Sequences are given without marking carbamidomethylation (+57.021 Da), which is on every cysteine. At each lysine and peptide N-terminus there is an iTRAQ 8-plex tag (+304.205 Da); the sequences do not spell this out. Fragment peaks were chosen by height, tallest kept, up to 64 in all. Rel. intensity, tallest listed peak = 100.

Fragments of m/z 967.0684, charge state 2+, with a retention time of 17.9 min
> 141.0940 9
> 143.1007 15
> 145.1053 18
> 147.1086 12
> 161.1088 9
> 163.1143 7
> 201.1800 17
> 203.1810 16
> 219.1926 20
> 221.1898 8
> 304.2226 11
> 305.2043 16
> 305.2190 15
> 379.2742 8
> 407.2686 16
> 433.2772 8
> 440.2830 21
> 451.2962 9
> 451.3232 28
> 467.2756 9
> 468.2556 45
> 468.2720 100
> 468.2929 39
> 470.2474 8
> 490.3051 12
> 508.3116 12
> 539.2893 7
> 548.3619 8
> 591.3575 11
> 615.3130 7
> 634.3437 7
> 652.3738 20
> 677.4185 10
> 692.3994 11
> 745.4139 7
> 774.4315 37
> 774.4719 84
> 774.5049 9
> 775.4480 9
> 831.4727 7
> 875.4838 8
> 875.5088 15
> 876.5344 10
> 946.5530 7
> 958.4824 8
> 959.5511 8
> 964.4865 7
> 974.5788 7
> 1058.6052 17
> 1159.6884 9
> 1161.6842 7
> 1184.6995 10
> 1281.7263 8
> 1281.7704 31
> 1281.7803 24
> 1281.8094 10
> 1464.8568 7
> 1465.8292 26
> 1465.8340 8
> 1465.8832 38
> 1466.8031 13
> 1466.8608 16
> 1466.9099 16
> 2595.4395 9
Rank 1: YPSPPLVTPPEK - very high
Formula: C77[13C]14H145N19[15N]2O24
Bond coverage: 8 of 11
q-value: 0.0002
Stretches of unproven order: P2-S3, P5-L6, P10-E11
Matched peaks: [(440.2830, "a1"), (451.3232, "y1"), (468.2720, "b1"), (508.3116, "internal-PPLVT"), (634.3437, "b3-H2O"), (652.3738, "b3"), (677.4185, "y3"), (774.4719, "y4"), (875.5088, "y5"), (959.5511, "b6"), (974.5788, "y6"), (1058.6052, "b7"), (1159.6884, "b8"), (1184.6995, "y8"), (1281.7704, "y9"), (1465.8340, "y11")]

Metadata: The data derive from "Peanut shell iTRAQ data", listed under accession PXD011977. The sample derives from Arachis hypogaea. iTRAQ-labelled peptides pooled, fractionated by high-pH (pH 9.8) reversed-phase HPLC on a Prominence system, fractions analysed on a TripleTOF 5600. Sample details: run type: fraction series; material: shell; extract: high-pH reversed-phase peptide fraction; itraq channels: mixed treatment conditions. For digestion, trypsin was used. Mass spectrometer used: TripleTOF 5600.